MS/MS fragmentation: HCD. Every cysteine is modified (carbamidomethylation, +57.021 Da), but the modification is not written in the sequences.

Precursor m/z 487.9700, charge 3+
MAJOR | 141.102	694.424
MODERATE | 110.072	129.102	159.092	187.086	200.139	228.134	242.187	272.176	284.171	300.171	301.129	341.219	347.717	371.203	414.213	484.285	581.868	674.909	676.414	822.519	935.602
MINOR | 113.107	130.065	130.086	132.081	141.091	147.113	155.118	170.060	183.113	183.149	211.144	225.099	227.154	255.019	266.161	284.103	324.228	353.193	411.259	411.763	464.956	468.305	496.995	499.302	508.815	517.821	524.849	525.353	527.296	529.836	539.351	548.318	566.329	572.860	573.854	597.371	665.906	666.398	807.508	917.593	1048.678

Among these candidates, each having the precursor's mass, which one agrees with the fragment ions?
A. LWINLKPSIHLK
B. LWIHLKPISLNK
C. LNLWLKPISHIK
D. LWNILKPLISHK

Which one? D, LWNILKPLISHK.

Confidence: firm
What each peak is: 147.11 = y(1) | 284.17 = y(2) | 371.20 = y(3) | 484.29 = y(4) | 597.37 = y(5) | 694.42 = y(6) | 347.72 = y(6) 2+ | 822.52 = y(7) | 411.76 = y(7) 2+ | 935.60 = y(8) | 468.31 = y(8) 2+ | 1048.68 = y(9) | 524.85 = y(9) 2+ | 581.87 = y(10) 2+ | 674.91 = y(11) 2+ | 300.17 = b(2) | 414.21 = b(3) | 527.30 = b(4) | 129.10 = y(1)-H2O | 130.09 = y(1)-NH3 | 266.16 = y(2)-H2O | 353.19 = y(3)-H2O | 676.41 = y(6)-H2O | 917.59 = y(8)-H2O | 572.86 = y(10)-H2O 2+ | 665.91 = y(11)-H2O 2+ | 666.40 = y(11)-NH3 2+ | 272.18 = a(2) | 499.30 = a(4) | 183.15 = internal PL-CO | 200.14 = internal NI-CO | 211.14 = internal PL | 225.10 = internal SH | 228.13 = internal NI | 242.19 = internal LK | 301.13 = internal WN | 324.23 = internal PLI | 341.22 = internal NIL | 411.26 = internal PLIS | 548.32 = internal PLISH | 110.07 = Imm-H | 159.09 = Imm-W | 525.35 = y(9) 2+ isotope